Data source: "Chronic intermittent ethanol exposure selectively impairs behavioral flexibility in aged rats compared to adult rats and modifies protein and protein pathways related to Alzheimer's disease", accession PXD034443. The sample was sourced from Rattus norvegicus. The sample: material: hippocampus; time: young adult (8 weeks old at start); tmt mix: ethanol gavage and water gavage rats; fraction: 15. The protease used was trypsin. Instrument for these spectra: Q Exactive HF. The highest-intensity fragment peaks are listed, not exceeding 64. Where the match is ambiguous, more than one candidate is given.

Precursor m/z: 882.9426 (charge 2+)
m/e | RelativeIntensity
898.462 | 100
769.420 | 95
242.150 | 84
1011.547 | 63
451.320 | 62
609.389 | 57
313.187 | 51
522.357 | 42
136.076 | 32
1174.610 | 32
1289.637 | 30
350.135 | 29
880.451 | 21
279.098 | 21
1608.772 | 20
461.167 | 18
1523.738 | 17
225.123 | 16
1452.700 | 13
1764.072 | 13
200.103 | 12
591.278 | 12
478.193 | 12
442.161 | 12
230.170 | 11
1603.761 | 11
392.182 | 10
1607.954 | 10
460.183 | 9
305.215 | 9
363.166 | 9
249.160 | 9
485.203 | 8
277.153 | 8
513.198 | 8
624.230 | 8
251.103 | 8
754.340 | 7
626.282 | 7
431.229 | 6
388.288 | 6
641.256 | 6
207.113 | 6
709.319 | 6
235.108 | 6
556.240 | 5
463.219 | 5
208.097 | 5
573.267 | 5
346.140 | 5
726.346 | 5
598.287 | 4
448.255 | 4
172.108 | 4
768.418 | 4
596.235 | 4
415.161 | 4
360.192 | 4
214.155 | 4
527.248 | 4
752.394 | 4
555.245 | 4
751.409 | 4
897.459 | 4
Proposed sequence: IQAYDYLEC[Carbamidomethyl]SAK[TMTpro] - secure
Precursor error: -1.0 ppm; Backbone bonds with an ion: 10 of 11; From protein: Rho-related GTP-binding protein RhoB (Rhob, P62747); Species: Rattus norvegicus
Fragment ions: imm. Y = 136.076, internal QA-CO = 172.108, internal QA = 200.103, internal AY-CO = 207.113, a2+ = 214.155, b2-NH3+ = 225.123, internal AY = 235.108, b2+ = 242.150, internal YL-CO = 249.160, internal YD-CO = 251.103, internal YL = 277.153, internal YD = 279.098, cleaved tag = 305.215, b3+ = 313.187, internal AYD = 350.135, internal QAY = 363.166, internal DYL = 392.182, internal YDY = 442.161, y1+ = 451.320, internal QAYD = 478.193, internal AYDY = 513.198, y2+ = 522.357, internal YDYL = 555.245, b5-H2O+ = 573.267, b5+ = 591.278, y3+ = 609.389, a6+ = 726.346, y4-H2O+ = 751.409, y4-NH3+ = 752.394, b6+ = 754.340, y4+ = 769.420, y5-H2O+ = 880.451, y5+ = 898.462, y6+ = 1011.547, y7+ = 1174.610, y8+ = 1289.637, y9+ = 1452.700, y10+ = 1523.738